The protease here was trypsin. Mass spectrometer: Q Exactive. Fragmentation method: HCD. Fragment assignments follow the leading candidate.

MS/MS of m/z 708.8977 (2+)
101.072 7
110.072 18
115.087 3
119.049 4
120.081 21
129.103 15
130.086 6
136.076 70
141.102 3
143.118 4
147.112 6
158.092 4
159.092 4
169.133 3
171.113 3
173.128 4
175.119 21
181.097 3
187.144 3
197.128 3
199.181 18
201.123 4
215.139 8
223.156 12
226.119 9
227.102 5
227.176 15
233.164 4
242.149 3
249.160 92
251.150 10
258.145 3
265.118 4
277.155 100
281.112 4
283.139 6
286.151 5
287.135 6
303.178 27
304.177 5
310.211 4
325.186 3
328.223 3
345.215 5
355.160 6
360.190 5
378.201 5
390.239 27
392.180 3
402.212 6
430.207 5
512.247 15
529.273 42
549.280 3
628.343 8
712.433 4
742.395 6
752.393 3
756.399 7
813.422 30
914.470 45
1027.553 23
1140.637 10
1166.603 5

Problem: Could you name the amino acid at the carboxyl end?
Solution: R, that is, arginine.

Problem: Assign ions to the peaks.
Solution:
101.072: Q immonium
136.076: Y immonium
158.092: y_1-17
169.133: internal VP-28
175.119: y_1
187.144: internal LT-28
197.128: internal VP
199.181: internal LL-28
215.139: internal LT
227.102: internal PE
227.176: internal LL
249.160: a_2
277.155: b_2
286.151: y_2-17
287.135: internal TGQ
303.178: y_2
310.211: internal LLT-18
325.186: internal QVP
328.223: internal LLT
355.160: internal PEQ
390.239: b_3
512.247: y_4-17
529.273: y_4
628.343: y_5
756.399: y_6
813.422: y_7
914.470: y_8
1027.553: y_9
1140.637: y_10

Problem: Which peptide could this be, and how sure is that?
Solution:
#1 YLLLTGQVPEQR (0.99)